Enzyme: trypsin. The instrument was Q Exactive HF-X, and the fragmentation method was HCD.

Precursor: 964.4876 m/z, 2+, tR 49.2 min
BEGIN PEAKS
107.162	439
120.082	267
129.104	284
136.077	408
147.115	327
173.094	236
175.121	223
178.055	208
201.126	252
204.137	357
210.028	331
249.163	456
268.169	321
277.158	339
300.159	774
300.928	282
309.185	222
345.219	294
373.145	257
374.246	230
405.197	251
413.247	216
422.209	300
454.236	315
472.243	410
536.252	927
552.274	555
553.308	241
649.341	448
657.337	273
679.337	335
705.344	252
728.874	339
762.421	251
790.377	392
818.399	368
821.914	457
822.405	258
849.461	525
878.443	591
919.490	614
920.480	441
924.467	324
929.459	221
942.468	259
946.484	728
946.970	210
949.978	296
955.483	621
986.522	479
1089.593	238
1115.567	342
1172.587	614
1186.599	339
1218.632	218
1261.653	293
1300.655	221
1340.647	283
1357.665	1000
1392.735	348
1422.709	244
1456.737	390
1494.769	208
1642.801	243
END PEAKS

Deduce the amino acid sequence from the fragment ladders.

The precursor appears at m/z 964.4876 with charge 2+; its neutral mass is 1926.961 Da.

Beginning at water plus a proton (19.018), read the y ions from the C-terminus:
y1 147.115: +128.097 = K
y2 204.137: +57.022 = G
y 422.209: +218.072 = a gap (could be A + M(+15.99), or M + S, in either order)
y 536.252: +114.043 = N
y 649.341: +113.089 = L/I
y 762.421: +113.080 = L/I
y 849.461: +87.040 = S
y 986.522: +137.061 = H
y 1115.567: +129.045 = E
y 1186.599: +71.032 = A
y 1300.655: +114.056 = N
y 1357.665: +57.010 = G
y 1456.737: +99.072 = V
y 1642.801: +186.064 = a gap (could be W, or A + D, or E + G, in either order)
Remainder from the last y ion to MH+: 285.17 = a gap (could be V + W, in either order)

b ladder, read from the N-terminal end, beginning with a proton (1.007):
b2 173.094: +172.087 = a gap (could be A + T, in either order)
b 472.243: +299.149 = a gap (could be L/I + W, in either order)
b 942.468: +470.225 = a gap (residues unknown)
b 1392.735: +450.267 = a gap (residues unknown)

Given the precursor mass, the b ion at 173.094 and the y ion at 1642.801 break bonds that are 113.08 apart: L/I

Putting the steps together: (172.087 Da)L(186.064 Da)VGNAEHSLLN(218.072 Da)GK. This is not a full sequence. Read L as L or I.

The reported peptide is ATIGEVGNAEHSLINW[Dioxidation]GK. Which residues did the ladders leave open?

- AT: calculated 172.085, observed 172.087
- GE: calculated 186.064, observed 186.064
- W[Dioxidation]: calculated 218.069, observed 218.072
Calculated mass 1926.944 Da; observed 1926.961 Da.

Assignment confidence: fairly high
Peak annotations: y1 147.12, y2 204.14, y3 422.21, y4 536.25, y5 649.34, y6 762.42, y7 849.46, y8 986.52, y9 1115.57, y10 1186.60, y11 1300.66, y12 1357.67, y12^2+ 679.34, y13 1456.74, y13^2+ 728.87, y15 1642.80, y15^2+ 821.91, y16^2+ 878.44, b2 173.09, b5 472.24, b10 942.47, b14 1392.74, y1-18 129.10, y12-17 1340.65, b3-18 268.17, b5-18 454.24, b6-18 553.31, b10-18 924.47, b13-18 1261.65, parent-18^2+ 955.48, internal-SL 201.13, internal-IGE 300.16